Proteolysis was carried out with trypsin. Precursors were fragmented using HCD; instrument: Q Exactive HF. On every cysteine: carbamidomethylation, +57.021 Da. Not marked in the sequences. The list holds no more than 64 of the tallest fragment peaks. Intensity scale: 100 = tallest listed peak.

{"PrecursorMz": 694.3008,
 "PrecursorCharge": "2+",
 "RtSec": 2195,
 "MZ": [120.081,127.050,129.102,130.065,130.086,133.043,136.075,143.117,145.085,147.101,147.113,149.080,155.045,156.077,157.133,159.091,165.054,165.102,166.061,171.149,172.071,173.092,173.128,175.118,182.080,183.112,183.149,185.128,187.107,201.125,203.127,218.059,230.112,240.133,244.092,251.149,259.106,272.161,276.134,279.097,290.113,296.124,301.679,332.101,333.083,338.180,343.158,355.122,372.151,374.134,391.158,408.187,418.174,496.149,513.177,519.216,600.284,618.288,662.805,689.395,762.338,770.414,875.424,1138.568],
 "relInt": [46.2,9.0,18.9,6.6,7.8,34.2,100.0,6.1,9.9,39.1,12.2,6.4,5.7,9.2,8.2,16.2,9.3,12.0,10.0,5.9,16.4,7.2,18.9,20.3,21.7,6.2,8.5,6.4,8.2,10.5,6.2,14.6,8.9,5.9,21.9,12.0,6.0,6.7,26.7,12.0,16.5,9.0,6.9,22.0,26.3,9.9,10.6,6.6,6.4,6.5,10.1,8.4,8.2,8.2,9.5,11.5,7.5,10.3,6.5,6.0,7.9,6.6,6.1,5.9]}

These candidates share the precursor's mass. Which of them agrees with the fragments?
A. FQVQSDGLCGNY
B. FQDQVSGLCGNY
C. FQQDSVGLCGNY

The answer is B. How many b and y ions match? 6 for A, 9 for B and 7 for C.

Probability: 0.99
Assignments: immonium Y at 136.075, immonium F at 120.081, immonium C(cam) at 133.043, b_2 at 276.134, internal CGN at 332.101, y_1 at 182.080, y_2-NH3 at 279.097, b_4 at 519.216, internal DQV at 343.158, b_5 at 618.288, b_3 at 391.158, y_4 at 513.177, y_2 at 296.124, internal SGLC at 418.174, y_4-NH3 at 496.149, b_7 at 762.338, b_5-H2O at 600.284, b_3-NH3 at 374.134, internal QDQ at 372.151, b_8 at 875.424, b_2-NH3 at 259.106